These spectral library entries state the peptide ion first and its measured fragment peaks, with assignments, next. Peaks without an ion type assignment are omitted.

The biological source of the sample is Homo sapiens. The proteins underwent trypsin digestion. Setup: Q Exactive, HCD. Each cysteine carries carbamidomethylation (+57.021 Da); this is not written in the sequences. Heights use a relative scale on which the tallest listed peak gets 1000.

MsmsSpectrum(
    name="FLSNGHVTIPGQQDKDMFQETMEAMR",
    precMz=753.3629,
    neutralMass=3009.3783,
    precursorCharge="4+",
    mass_to_charge=[233.17, 261.16, 283.14, 306.17, 377.20, 396.16, 506.25, 519.25, 637.29, 656.32, 738.34, 755.40, 839.43, 849.37, 856.45, 867.37, 941.53, 951.51, 969.52, 978.41, 995.44, 1012.95, 1013.45, 1021.45, 1142.50, 1388.56],
    height=[670, 268, 227, 143, 402, 135, 715, 246, 709, 211, 1000, 263, 181, 135, 460, 762, 131, 532, 871, 180, 337, 223, 382, 569, 195, 201],
    label=["a(2)", "b(2)", "int. PGQ", "y(2)", "y(3)", "int. SNGH", "y(4)", "b(5)", "y(5)", "b(6)", "y(6)", "b(7)", "b(8)-NH3", "y(7)-H2O", "b(8)", "y(7)", "a(9)", "b(9)-H2O", "b(9)", "y(8)-NH3", "y(8)", "y(17)-NH3²⁺", "y(17)-NH3²⁺ 13C", "y(17)²⁺", "y(9)", "y(11)"]
)
Estimated probability: 99%